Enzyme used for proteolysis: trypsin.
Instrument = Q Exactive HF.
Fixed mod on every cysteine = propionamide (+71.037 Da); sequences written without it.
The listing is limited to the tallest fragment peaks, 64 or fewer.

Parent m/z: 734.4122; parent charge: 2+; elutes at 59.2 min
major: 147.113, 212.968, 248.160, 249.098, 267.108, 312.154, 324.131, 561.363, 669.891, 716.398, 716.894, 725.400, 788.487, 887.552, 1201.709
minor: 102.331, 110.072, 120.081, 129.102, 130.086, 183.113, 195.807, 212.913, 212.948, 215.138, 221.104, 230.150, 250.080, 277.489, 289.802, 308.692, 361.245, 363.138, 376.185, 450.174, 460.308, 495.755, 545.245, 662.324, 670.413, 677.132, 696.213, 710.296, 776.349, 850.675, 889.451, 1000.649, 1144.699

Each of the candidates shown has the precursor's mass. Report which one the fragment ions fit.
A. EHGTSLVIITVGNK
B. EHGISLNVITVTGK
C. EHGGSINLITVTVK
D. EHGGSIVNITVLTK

Answer: D

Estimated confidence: 99%
Explained peaks: 147.113 [y1 +K], 248.160 [y2 +T], 361.245 [y3 +L], 460.308 [y4 +V], 561.363 [y5 +T], 788.487 [y7 +NI], 887.552 [y8 +V], 1000.649 [y9 +I], 1144.699 [y11 +GS], 1201.709 [y12 +G], 669.891 [y13++ +H], 267.108 [b2 +EH], 324.131 [b3 +G], 129.102 [y1-H2O], 130.086 [y1-NH3], 230.150 [y2-H2O], 249.098 [b2-H2O], 363.138 [b4-H2O], 450.174 [b5-H2O], 662.324 [b7-H2O], 889.451 [b9-H2O], 495.755 [b10-H2O++], 725.400 [p-H2O++], 215.138 [internal IT], 110.072 [immonium H]